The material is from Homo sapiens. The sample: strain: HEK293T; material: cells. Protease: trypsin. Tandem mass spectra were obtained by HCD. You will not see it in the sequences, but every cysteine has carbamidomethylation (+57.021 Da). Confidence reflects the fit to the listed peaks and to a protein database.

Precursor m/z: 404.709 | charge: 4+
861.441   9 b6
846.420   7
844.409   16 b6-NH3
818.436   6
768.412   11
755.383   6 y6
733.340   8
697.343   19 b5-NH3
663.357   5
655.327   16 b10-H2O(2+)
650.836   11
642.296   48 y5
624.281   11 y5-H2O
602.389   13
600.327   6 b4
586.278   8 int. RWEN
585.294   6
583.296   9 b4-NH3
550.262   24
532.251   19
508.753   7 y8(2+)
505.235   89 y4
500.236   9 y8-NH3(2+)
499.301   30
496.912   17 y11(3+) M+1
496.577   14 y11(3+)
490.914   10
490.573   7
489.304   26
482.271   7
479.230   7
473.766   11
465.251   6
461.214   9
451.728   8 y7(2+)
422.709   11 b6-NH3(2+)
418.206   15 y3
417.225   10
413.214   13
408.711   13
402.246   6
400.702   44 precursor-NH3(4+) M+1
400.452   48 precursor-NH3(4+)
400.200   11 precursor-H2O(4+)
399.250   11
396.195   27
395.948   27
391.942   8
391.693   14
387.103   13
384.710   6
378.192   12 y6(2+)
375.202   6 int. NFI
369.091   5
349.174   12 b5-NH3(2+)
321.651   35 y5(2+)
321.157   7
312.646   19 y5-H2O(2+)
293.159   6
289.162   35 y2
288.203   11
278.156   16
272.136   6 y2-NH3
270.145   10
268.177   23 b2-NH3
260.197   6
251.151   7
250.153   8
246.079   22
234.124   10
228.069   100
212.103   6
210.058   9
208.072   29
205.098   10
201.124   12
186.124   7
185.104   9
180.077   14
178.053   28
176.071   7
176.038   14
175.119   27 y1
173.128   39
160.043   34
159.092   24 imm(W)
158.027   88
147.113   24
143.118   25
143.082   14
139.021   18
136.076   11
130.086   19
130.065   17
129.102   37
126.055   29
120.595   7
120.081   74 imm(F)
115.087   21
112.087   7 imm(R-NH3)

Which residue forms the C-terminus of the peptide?
Arginine, written R.

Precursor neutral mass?
1614.807 Da; that is (m/z − 1.00728) times 4.

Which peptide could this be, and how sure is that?
KRWENFIHSENR
Certainty: 99%